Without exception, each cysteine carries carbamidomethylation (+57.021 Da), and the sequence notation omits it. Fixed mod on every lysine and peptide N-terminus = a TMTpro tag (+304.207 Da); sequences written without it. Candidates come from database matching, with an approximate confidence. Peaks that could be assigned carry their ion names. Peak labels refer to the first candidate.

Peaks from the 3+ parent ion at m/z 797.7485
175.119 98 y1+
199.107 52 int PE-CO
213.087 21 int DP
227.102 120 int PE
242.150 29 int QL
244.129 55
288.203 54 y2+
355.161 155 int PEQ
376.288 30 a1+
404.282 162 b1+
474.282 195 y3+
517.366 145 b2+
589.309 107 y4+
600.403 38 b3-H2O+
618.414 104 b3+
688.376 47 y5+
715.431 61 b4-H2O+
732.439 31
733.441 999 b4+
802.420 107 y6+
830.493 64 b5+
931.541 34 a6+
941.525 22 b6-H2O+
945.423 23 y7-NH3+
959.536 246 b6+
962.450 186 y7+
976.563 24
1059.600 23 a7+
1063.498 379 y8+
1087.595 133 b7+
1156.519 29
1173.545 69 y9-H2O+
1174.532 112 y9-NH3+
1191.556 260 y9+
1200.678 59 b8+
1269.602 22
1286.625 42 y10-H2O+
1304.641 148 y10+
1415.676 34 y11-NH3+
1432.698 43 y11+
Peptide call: VITDPEQLQTCNVDWLR 99%
Molecular formula: C98[13C]7H168N26[15N]2O33S
Theoretical neutral mass: 2390.2225 Da
Share of listed intensity explained: 96%
Bonds covered: 16 of 16
Observed mass: 2390.224 Da
Stretches of unproven order: none

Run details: Sample organism: Rattus norvegicus. The sample: material: hippocampus; time: young adult (8 weeks old at start); tmt mix: ethanol gavage and water gavage rats; fraction: 23. Protease: trypsin. The instrument was Q Exactive HF.